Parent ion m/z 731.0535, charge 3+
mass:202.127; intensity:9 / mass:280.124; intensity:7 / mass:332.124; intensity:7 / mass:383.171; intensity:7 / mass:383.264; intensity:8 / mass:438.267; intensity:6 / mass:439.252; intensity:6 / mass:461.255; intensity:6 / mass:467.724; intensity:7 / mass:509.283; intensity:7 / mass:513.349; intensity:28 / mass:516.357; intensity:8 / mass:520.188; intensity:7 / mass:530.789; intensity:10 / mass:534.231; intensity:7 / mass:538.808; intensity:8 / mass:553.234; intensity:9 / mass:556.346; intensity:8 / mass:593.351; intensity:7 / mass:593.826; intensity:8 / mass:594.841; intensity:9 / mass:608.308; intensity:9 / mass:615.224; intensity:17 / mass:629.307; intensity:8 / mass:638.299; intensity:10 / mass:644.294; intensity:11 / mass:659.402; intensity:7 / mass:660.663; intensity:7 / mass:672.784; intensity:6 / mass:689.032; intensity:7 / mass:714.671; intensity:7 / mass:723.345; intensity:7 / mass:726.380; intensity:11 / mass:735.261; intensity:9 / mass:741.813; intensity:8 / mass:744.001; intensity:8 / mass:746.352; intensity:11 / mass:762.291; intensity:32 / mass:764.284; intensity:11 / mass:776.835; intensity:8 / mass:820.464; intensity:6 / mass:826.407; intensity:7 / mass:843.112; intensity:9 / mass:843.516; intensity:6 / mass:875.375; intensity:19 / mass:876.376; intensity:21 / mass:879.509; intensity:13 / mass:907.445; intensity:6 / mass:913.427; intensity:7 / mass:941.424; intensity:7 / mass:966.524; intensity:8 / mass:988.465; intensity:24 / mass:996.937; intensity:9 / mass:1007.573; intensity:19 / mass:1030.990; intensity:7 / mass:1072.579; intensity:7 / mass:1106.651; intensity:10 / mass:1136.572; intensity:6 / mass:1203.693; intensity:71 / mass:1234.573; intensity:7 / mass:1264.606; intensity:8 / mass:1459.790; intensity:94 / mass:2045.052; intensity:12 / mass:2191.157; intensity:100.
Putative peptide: M[Oxidation]IPC[Carbamidomethyl]D[Dehydrated]FLIPVQTQHPIRK
Reliability: fair, 70%
Could also be: MIP[Oxidation]C[Carbamidomethyl]D[Dehydrated]FLIPVQTQHPIRK (speculative, 15%); something unlisted (speculative, 15%)
Too few site-determining ions to place the modification firmly.
Observed mass: 2190.139 Da
Fragment matches (first sequence): 438.267 -> int IPVQ, 513.349 -> y(4), 593.351 -> y(10)-H2O++, 615.224 -> b(5), 762.291 -> b(6), 875.375 -> b(7), 879.509 -> y(7), 988.465 -> b(8), 1007.573 -> y(8), 1106.651 -> y(9), 1203.693 -> y(10), 2045.052 -> b(17), 2191.157 -> prec

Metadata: This sample is of Mus musculus origin. Recorded for this sample: material: sperm from caudal epididymis; time: 8 weeks old; multiplexed genotypes: Tmem232 knockout and wild type. The peptides result from digestion with trypsin. The spectra were recorded on timsTOF Pro. The peak lists were processed by MaxQuant, which moves fragments of known charge to their 1+ m/z.